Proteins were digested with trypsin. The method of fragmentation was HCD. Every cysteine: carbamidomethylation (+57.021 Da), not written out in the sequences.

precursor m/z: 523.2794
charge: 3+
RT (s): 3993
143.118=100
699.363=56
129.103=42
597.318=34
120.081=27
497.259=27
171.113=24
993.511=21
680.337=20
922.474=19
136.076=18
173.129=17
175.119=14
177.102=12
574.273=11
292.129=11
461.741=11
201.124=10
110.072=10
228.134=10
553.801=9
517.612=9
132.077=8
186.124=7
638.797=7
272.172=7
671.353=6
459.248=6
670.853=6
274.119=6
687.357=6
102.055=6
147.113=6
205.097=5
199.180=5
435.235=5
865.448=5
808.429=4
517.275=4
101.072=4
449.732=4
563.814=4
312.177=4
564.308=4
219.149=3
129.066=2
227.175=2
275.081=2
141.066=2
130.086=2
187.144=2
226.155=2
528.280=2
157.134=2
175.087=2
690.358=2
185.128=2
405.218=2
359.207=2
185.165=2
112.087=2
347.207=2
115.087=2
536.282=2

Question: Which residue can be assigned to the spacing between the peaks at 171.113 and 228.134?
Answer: A residue mass of 57.021, that of glycine (G), matches the observed gap of 57.021.

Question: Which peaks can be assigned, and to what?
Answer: {"175.119": "y(1) +R", "435.235": "y(3) +PY", "536.282": "y(4) +T", "680.337": "y(6) +GS", "808.429": "y(7) +K", "865.448": "y(8) +G", "922.474": "y(9) +G", "461.741": "y(9)(2+)", "993.511": "y(10) +A", "497.259": "y(10)(2+)", "553.801": "y(11)(2+) +I", "597.318": "y(12)(2+) +S", "670.853": "y(13)(2+) +F", "699.363": "y(14)(2+) +G", "171.113": "b(2) +GL", "228.134": "b(3) +G", "690.358": "y(14)-H2O(2+)", "143.118": "a(2)", "517.275": "p-H2O(3+)", "101.072": "AG-CO internal", "129.066": "AG internal", "157.134": "IA-CO internal", "173.129": "SI-CO internal", "177.102": "GF-CO internal", "185.128": "IA internal", "186.124": "GK internal", "201.124": "SI internal", "205.097": "GF internal", "274.119": "GFS-H2O internal", "292.129": "GFS internal", "112.087": "R-NH3 immonium", "120.081": "F immonium", "136.076": "Y immonium", "671.353": "y(13)(2+) isotope"}

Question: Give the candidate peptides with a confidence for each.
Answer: GLGFSIAGGKGSTPYR
Reliability: 99%